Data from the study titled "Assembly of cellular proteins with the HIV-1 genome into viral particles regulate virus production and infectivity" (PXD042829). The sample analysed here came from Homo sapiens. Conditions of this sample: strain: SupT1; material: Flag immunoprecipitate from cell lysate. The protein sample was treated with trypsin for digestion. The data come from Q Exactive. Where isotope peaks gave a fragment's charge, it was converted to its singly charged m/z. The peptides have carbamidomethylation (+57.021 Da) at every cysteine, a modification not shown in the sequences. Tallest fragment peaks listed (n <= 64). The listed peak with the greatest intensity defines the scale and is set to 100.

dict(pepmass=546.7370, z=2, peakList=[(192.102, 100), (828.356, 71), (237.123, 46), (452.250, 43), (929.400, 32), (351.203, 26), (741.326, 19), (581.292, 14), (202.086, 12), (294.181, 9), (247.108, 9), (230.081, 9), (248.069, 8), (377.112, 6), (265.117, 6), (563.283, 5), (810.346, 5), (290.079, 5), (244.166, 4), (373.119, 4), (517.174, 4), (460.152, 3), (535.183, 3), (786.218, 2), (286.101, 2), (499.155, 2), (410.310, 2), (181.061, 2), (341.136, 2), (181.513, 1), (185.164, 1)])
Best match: YTSCETGFK
Reliability: 0.99
Intensity explained: 67%
Bonds covered: 7 of 8
From protein: Cytosolic purine 5'-nucleotidase (NT5C2, P49902)
Protein positions: 178-186
Species: Homo sapiens
Observed mass: 1091.459 Da
Order not fixed by the main ion series: F8-K9
Annotation: a2 = 237.123, b2-H2O = 247.108, internal SC = 248.069, b2 = 265.117, internal CE = 290.079, y2 = 294.181, y3 = 351.203, internal SCE = 377.112, y4 = 452.250, y5-H2O = 563.283, y5 = 581.292, y6 = 741.326, y7-H2O = 810.346, y7 = 828.356, y8 = 929.400